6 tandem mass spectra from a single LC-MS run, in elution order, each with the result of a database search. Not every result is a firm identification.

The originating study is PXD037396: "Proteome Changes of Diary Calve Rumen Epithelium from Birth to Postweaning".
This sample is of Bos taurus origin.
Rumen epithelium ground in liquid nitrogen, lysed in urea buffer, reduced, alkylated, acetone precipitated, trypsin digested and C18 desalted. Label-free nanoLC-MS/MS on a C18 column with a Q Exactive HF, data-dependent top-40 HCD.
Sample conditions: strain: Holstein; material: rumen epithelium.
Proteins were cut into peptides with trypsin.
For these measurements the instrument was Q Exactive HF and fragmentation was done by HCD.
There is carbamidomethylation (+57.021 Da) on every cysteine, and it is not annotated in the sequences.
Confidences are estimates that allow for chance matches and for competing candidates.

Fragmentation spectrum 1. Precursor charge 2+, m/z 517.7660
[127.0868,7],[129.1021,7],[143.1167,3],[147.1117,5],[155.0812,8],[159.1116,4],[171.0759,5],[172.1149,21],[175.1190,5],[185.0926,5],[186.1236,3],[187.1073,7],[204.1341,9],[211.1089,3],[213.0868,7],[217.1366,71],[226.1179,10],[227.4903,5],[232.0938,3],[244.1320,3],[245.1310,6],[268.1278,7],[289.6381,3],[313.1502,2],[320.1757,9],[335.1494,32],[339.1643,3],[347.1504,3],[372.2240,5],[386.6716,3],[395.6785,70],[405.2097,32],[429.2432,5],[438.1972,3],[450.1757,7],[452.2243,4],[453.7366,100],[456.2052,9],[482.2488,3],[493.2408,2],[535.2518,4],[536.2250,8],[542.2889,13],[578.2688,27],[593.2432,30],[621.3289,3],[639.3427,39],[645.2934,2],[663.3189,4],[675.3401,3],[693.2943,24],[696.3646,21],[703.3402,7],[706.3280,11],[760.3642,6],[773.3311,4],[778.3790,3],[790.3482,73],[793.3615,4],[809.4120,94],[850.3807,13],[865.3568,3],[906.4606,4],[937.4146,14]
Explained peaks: y1 +K (147.1117), y2 +G (204.1341), y4 +AP (372.2240), y5 +G (429.2432), y6 +P[+15.9949] (542.2889), y7 +P (639.3427), y7++ (320.1757), y8 +G (696.3646), y9 +P[+15.9949] (809.4120), y9++ (405.2097), y10 +P (906.4606), y10++ (453.7366), y11++ +G (482.2488), b3 +AGP (226.1179), b4 +P[+15.9949] (339.1643), b6 +GP (493.2408), y1-H2O (129.1021), y2-H2O (186.1236), y2-NH3 (187.1073), b8-H2O (645.2934), GP-CO internal (127.0868), GP internal (155.0812), P[+15.9949]G internal (171.0759), PP[+15.9949] internal (211.1089), GPP[+15.9949] internal (268.1278), P[+15.9949]GPP[+15.9949]G internal (438.1972), PP[+15.9949]GPP[+15.9949]G internal (535.2518)
Top candidate: AGPP[+15.9949]GPP[+15.9949]GAPGK
Estimated confidence: 0.90

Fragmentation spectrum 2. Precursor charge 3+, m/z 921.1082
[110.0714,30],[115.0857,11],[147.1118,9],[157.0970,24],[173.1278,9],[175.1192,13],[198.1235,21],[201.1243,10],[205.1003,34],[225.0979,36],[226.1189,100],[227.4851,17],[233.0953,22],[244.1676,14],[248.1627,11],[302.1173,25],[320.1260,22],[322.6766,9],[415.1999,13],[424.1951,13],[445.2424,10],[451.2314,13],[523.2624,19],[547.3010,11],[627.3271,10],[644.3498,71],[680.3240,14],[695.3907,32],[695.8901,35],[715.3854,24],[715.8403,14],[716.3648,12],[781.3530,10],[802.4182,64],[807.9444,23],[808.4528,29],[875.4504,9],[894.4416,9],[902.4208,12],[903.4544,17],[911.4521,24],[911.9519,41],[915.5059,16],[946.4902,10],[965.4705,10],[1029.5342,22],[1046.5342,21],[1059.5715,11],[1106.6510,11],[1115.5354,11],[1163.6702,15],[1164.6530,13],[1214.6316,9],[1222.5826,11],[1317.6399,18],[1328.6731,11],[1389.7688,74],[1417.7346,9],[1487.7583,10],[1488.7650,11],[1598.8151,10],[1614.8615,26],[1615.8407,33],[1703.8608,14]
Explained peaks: y1 +R (175.1192), y4 +PQF (547.3010), y5 +P (644.3498), y5++ (322.6766), y6 +A (715.3854), y7 +S (802.4182), y8 +L (915.5059), y9 +N (1029.5342), y11 +GQ (1214.6316), b2 +TM (233.0953), b3 +S (320.1260), b12 (1317.6399), y5-NH3 (627.3271), b3-H2O (302.1173), b4-H2O (415.1999), a2 (205.1003), imm. H (110.0714)
Top candidate: TMSIVSYNHLGNNDGQNLSAPPQFR with an M+1 precursor
Estimated confidence: 0.50
Lower-ranked matches: TMSIVSYNHLGNN[+0.9840]DGQNLSAPPQFR 0.20; TMSIVSYN[+0.9840]HLGNNDGQNLSAPPQFR 0.10; TMSIVSYNHLGN[+0.9840]NDGQNLSAPPQFR 0.10

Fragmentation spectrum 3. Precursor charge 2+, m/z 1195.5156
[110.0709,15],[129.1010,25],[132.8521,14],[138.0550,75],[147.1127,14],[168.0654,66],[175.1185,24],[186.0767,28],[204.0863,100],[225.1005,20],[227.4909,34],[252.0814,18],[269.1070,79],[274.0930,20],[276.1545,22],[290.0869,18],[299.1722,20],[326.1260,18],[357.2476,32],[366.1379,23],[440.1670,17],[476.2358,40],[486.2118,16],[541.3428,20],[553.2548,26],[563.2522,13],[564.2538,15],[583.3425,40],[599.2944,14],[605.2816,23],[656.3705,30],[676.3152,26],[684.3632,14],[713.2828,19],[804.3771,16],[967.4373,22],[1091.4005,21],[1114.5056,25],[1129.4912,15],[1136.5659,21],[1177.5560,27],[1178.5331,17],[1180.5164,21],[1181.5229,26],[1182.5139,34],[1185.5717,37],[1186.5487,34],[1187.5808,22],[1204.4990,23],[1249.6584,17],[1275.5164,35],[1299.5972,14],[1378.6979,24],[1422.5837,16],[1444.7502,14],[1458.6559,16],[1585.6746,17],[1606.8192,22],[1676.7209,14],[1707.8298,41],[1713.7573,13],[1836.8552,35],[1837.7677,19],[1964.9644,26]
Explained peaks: y1 +K (147.1127), y2 +E (276.1545), y4 +AE (476.2358), y5 +E (605.2816), y6 +A (676.3152), y7 +Q (804.3771), y8 +Y (967.4373), y9 +F (1114.5056), y12 +CLA (1458.6559), y14 +SM (1676.7209), y19++ (1129.4912), b2 +MH (269.1070), b3 +G (326.1260), b4 +N (440.1670), b5 +L (553.2548), b6 +C (713.2828), b9 +SMC (1091.4005), b11 +LA (1275.5164), b12 +F (1422.5837), y1-H2O (129.1010), imm. H (110.0709)
Top candidate: MHGNLCSMCLAFYQAEAEEK with an M+1 precursor
Estimated confidence: 0.99

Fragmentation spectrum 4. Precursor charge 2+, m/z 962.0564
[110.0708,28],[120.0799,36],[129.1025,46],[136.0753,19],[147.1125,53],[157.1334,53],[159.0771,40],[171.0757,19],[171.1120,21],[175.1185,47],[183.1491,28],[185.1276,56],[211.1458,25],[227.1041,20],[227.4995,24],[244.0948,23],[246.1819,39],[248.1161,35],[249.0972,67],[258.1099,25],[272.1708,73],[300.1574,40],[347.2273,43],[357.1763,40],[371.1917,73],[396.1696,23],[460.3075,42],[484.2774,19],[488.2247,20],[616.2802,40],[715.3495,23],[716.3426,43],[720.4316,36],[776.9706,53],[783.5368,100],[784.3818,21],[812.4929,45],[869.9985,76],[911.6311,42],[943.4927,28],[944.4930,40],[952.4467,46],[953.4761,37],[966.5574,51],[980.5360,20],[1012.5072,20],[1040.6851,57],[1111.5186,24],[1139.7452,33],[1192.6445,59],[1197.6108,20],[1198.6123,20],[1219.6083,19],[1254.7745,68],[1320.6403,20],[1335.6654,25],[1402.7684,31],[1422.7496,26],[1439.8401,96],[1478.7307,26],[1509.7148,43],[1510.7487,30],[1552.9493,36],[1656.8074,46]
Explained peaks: y1 +K (147.1125), y2 +V (246.1819), y3 +T (347.2273), y4 +L (460.3075), y7 +PLI (783.5368), y8 +K (911.6311), y9 +E (1040.6851), y10 +V (1139.7452), y11 +D (1254.7745), y13 +GQ (1439.8401), y13++ (720.4316), y14 +L (1552.9493), y14++ (776.9706), y15++ +A (812.4929), y16++ +N[+0.9840] (869.9985), b2 +AL (185.1276), b3 +N[+0.9840] (300.1574), b4 +A (371.1917), b5 +L (484.2774), b8 +GQD (784.3818), b10 +VE (1012.5072), y1-H2O (129.1025), b12-H2O (1219.6083), a2 (157.1334), LG internal (171.1120), PL-CO internal (183.1491), PL internal (211.1458), QD internal (244.0948), N[+0.9840]ALG internal (357.1763)
Top candidate: ALN[+0.9840]ALGQDVEKPLILTVK
Estimated confidence: 0.99

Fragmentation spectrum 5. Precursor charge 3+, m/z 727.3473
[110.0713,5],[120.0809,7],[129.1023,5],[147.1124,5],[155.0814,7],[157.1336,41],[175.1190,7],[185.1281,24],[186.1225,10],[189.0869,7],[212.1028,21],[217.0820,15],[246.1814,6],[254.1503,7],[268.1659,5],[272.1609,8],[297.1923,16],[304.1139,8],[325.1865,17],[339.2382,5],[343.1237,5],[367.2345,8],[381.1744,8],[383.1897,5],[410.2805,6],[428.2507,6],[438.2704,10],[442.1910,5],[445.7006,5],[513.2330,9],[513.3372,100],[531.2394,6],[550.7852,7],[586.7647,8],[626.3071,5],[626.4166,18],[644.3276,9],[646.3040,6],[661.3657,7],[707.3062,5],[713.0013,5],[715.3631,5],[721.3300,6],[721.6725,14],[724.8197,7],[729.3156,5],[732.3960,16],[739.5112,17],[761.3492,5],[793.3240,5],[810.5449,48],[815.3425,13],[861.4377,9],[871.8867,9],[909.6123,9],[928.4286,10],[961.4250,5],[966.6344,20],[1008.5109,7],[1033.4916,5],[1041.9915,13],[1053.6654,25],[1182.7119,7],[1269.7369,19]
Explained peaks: y1 +R (175.1190), y6 (661.3657), y7 +A (732.3960), y8 +E (861.4377), y9 +F (1008.5109), y13++ (729.3156), y15++ +GD (815.3425), y16++ +L (871.8867), y17++ +L (928.4286), y20++ +GGL (1041.9915), b2 +PG (155.0814), b3 +G (212.1028), b4 +L (325.1865), b5 +L (438.2704), b10 (961.4250), a4 (297.1923), parent-NH3+++ (721.6725), TIG-H2O internal (254.1503), TIG internal (272.1609), imm. F (120.0809)
Top candidate: PGGLLLGDEAPNFEANTTIGR with a calcium ion in place of two protons (+37.947 Da); the site is not settled
Estimated confidence: 0.90

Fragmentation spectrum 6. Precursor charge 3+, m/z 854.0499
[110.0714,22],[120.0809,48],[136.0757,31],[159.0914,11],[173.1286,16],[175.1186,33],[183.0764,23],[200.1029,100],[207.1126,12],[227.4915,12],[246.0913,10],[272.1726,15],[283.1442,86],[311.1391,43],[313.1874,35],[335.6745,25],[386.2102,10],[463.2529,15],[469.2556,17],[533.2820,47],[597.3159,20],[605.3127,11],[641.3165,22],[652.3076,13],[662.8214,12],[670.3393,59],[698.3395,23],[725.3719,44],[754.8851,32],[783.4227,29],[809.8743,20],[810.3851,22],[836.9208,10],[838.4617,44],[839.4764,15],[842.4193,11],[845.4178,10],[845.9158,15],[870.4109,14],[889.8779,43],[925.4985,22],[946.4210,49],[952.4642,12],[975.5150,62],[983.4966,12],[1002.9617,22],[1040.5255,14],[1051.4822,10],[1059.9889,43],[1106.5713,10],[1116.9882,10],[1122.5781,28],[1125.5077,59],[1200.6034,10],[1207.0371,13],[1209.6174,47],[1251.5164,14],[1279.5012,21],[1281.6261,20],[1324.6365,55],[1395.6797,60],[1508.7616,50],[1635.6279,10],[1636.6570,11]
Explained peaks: y1 +R (175.1186), y2 +P (272.1726), y3 +N (386.2102), y4 +F (533.2820), y5 +H (670.3393), y5++ (335.6745), y6 +L (783.4227), y8 +AA (925.4985), y8++ (463.2529), y9 +D (1040.5255), y12 +PGS (1281.6261), y12++ (641.3165), y15++ +GEE[+21.9819] (809.8743), y16++ +C (889.8779), y17++ +L (946.4210), y18++ +L (1002.9617), y19++ +N (1059.9889), y20++ +M (1125.5077), y21++ +Y (1207.0371), b2 +FY (311.1391), b10 (1279.5012), b14 (1635.6279), y19-NH3++ (1051.4822), y20-NH3++ (1116.9882), a2 (283.1442), a10 (1251.5164), MN internal (246.0913), ALHF internal (469.2556), imm. H (110.0714), imm. F (120.0809), imm. Y (136.0757)
Top candidate: FYMNLLCGEEPGSDAALHFNPR and a sodium ion in place of a proton (+21.982 Da), position not fixed by the fragments
Estimated confidence: 0.90